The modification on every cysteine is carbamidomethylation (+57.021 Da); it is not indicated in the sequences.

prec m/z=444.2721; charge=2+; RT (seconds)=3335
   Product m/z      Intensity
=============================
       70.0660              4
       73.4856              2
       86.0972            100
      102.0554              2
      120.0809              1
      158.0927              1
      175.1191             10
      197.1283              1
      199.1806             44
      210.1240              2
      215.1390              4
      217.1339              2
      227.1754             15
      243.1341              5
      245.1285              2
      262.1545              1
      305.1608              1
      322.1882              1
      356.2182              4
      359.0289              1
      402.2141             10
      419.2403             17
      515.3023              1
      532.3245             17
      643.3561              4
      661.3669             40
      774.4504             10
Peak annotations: y1 +R at 175.1191 | y3 +MI at 419.2403 | y4 +L at 532.3245 | y5 +E at 661.3669 | y6 +L at 774.4504 | b2 +LL at 227.1754 | b3 +E at 356.2182 | y1-NH3 at 158.0927 | y3-NH3 at 402.2141 | y4-NH3 at 515.3023 | y5-H2O at 643.3561 | y5-H2O(2+) at 322.1882 | a2 at 199.1806 | internal LE-CO at 215.1390 | internal LM-CO at 217.1339 | internal LE at 243.1341 | internal LM at 245.1285 | imm. L/I at 86.0972 | imm. E at 102.0554
Peptide candidates:
1. LLELMIR (high)
Modifications: none
Precursor mass error: -1.5 ppm
Backbone bonds with an ion: 5 of 6
Precursor neutral mass: 886.530 Da
Order not shown by the fragments: M5-I6

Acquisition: The digesting enzyme was trypsin. Fragmentation mode: HCD.